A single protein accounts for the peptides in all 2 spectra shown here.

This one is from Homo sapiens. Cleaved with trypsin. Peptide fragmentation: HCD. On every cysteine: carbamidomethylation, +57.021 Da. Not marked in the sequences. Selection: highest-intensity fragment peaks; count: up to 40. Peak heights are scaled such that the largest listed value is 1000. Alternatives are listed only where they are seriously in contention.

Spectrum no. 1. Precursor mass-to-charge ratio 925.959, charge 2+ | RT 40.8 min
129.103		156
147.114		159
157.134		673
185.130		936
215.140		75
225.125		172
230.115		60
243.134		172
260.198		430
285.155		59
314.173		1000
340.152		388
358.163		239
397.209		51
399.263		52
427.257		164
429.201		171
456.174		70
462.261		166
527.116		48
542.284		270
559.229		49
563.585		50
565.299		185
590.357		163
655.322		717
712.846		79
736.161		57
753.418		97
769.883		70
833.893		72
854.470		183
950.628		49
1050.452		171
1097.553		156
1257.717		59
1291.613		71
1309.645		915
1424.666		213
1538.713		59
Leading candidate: ALELDPDNETYKSN(deam)LK
Estimated probability: 0.99
Fragment annotation: {"y1+": 147.114, "y2+": 260.198, "y4+": 462.261, "y5+": 590.357, "y6+": 753.418, "y7+": 854.470, "y9+": 1097.553, "y11+": 1309.645, "y11++": 655.322, "y12+": 1424.666, "y14++": 833.893, "b2+": 185.130, "b3+": 314.173, "b4+": 427.257, "b5+": 542.284, "y1-H2O+": 129.103, "y11-H2O+": 1291.613, "a2+": 157.134, "a4+": 399.263, "internal LE-CO": 215.140, "internal LE-H2O": 225.125, "internal LE": 243.134, "internal ELD-H2O": 340.152, "internal ELD": 358.163, "internal PDNE": 456.174}

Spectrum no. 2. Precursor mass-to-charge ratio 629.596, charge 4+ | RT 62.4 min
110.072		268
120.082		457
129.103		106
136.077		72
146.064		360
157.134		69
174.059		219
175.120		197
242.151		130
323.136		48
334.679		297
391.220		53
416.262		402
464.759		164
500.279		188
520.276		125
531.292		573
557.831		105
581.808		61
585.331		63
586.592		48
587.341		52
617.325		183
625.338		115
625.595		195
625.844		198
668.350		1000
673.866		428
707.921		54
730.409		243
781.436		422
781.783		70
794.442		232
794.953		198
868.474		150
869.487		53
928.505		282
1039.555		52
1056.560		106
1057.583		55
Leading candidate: (ac)-MDNKKRLAYAIIQFLHDQLR
Estimated probability: 0.99
Fragment annotation: {"y1+": 175.120, "y3+": 416.262, "y4+": 531.292, "y5+": 668.350, "y5++": 334.679, "y6+": 781.436, "y6++": 391.220, "y8+": 1056.560, "y9++": 585.331, "b1+": 174.059, "b7+": 928.505, "b7++": 464.759, "b8++": 500.279, "b9++": 581.808, "b10++": 617.325, "b11++": 673.866, "b12++": 730.409, "b13++": 794.442, "y8-NH3++": 520.276, "a1+": 146.064, "precursor-NH3++++": 625.338, "internal IQ": 242.151, "H immonium": 110.072, "F immonium": 120.082, "Y immonium": 136.077}

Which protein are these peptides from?
Small glutamine-rich tetratricopeptide repeat-containing protein alpha (SGTA, O43765).

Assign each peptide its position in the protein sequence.
MDNKKRLAYAIIQFLHDQLR (1-20), ALELDPDNETYKSNLK (185-200).

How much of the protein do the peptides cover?
Out of 313 residues, 36; that is 12%.